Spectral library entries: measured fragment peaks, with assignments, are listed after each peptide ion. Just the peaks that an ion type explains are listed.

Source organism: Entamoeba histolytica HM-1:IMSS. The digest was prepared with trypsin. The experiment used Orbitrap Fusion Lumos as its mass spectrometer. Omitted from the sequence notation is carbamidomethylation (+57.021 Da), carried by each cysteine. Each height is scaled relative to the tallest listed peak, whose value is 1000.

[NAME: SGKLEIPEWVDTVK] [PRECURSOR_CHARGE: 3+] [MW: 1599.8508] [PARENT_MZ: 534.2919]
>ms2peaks
159.092[672] imm W | 186.124[82] internal GK |
199.108[350] internal PE-CO | 215.139[56] internal LE-CO |
227.103[491] internal PE | 243.134[112] internal LE |
258.145[54] b5 2+ | 258.160[64] internal WV-CO |
273.156[155] b3 | 286.156[87] internal WV |
298.120[56] internal EW-H2O | 298.140[143] internal VDT-H2O |
316.129[53] internal EW | 316.151[75] internal VDT |
347.229[250] y3 | 356.218[62] internal LEI |
363.214[58] b7 2+ | 365.692[218] y6-NH3 2+ |
368.229[238] b4-H2O | 371.228[52] internal KLE |
386.239[247] b4 | 401.180[67] internal WVD |
413.181[128] internal PEW | 462.255[328] y4 |
478.248[127] y8-H2O 2+ | 487.252[485] y8 2+ |
487.291[56] a5 | 497.272[207] b5-H2O |
502.230[79] internal WVDT | 515.282[905] b5 |
561.324[498] y5 | 600.370[127] a6 |
610.356[108] b6-H2O | 627.277[83] internal PEWVD |
628.366[1000] b6 | 747.402[864] y6 |
854.464[190] b8 | 858.434[167] y7-H2O |
876.445[410] y7 | 955.480[53] y8-H2O |
973.495[258] y8
Conf.: 99%

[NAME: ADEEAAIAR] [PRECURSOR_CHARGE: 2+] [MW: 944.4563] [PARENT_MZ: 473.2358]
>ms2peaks
102.055[292] imm E | 158.092[74] y1-NH3 |
159.076[372] a2 | 175.119[483] y1 |
187.071[633] b2 | 229.130[95] y2-NH3 |
246.156[325] y2 | 298.104[57] b3-H2O |
312.119[118] internal EEA-H2O | 316.114[146] b3 |
330.130[41] internal EEA | 342.213[91] y3-NH3 |
359.240[339] y3 | 374.119[73] internal DEE |
428.714[70] y8-H2O 2+ | 430.277[557] y4 |
445.156[52] b4 | 501.314[1000] y5 |
612.347[75] y6-H2O | 630.356[692] y6 |
741.388[134] y7-H2O | 759.398[560] y7 |
874.424[163] y8
Conf.: 99%

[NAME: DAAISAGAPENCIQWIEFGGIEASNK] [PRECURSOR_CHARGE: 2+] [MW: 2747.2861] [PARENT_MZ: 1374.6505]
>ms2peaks
216.098[106] internal SAG | 227.103[87] internal PE |
258.109[1000] b3 | 261.156[168] y2 |
287.135[114] internal SAGA | 341.144[220] internal PEN |
343.197[149] a4 | 348.188[357] y3 |
371.193[233] b4 | 402.162[107] internal EASN |
419.225[322] y4 | 440.213[87] b5-H2O |
458.224[123] b5 | 501.177[155] internal PENC |
548.267[381] y5 | 568.273[92] b7-H2O |
586.281[268] b7 | 614.261[164] internal PENCI |
639.310[100] b8-H2O | 657.321[187] b8 |
661.351[91] y6 | 718.372[217] y7 |
742.319[300] internal PENCIQ | 775.393[718] y8 |
922.462[518] y9 | 1033.495[107] y10-H2O |
1046.492[91] y18 2+ | 1051.504[822] y10 |
1164.590[479] y11 | 1350.667[532] y12 |
1351.670[573] y12 iso1 | 1461.704[218] y13-NH3 |
1478.724[229] y13 | 1479.730[390] y13 iso1 |
1591.806[107] y14 | 1592.821[151] y14 iso1 |
2074.962[116] y18-NH3 | 2075.951[177] y18-NH3 iso1 |
2091.978[444] y18
Conf.: 99%

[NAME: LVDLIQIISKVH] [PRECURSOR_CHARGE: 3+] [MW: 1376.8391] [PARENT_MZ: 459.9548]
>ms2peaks
156.077[537] y1 | 185.165[1000] a2 |
199.180[92] internal LI-CO | 201.123[383] internal IS |
213.160[200] b2 | 214.154[66] internal IQ-CO |
215.103[49] internal VD | 216.135[182] internal SK |
227.175[66] internal LI | 229.118[430] internal DL |
242.150[247] internal IQ | 255.145[185] y2 |
292.182[28] y5 2+ | 314.208[34] internal IIS |
315.203[28] internal SKV | 328.187[277] b3 |
329.217[58] internal ISK | 342.202[158] internal DLI |
355.234[114] internal LIQ | 383.241[94] y3 |
403.748[106] y7-H2O 2+ | 404.243[162] y7-NH3 2+ |
412.753[39] y7 2+ | 428.287[149] internal ISKV |
441.271[136] b4 | 442.304[42] internal IISK |
452.257[30] y4-H2O | 469.294[56] y8 2+ |
470.271[385] y4 | 554.355[41] b5 |
565.344[32] y5-H2O | 583.354[470] y5 |
682.416[29] b6 | 696.440[344] y6 |
806.490[60] y7-H2O | 807.472[227] y7-NH3 |
824.498[215] y7 | 937.581[63] y8
Conf.: 99%

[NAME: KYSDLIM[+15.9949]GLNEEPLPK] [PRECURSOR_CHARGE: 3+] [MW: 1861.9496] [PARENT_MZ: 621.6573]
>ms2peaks
171.113[86] internal GL | 177.070[68] internal M[+15.9949]G-CO |
183.149[108] internal PL-CO | 201.123[124] internal DL-CO |
205.064[173] internal M[+15.9949]G | 211.144[66] internal PL |
216.098[73] internal NE-CO | 226.155[155] y2-H2O |
229.118[66] internal DL | 244.093[160] internal NE |
244.166[1000] y2 | 316.150[75] internal SDL |
318.148[80] internal IM[+15.9949]G | 373.135[121] internal NEE |
429.234[68] internal SDLI | 434.218[105] b7 2+ |
454.303[485] y4 | 470.189[65] internal NEEP |
494.224[133] b4 | 565.335[110] y5-H2O |
579.314[111] a5 | 583.345[86] y5 |
589.299[87] b5-H2O | 607.309[480] b5 |
692.397[144] a6 | 702.385[70] b6-H2O |
712.389[174] y6 | 720.395[511] b6 |
809.405[121] y7-NH3 | 826.430[616] y7 |
860.450[125] b8-CH4SO | 867.423[111] b7 |
924.449[302] b8 | 939.514[87] y8 |
996.536[284] y9
Conf.: 99%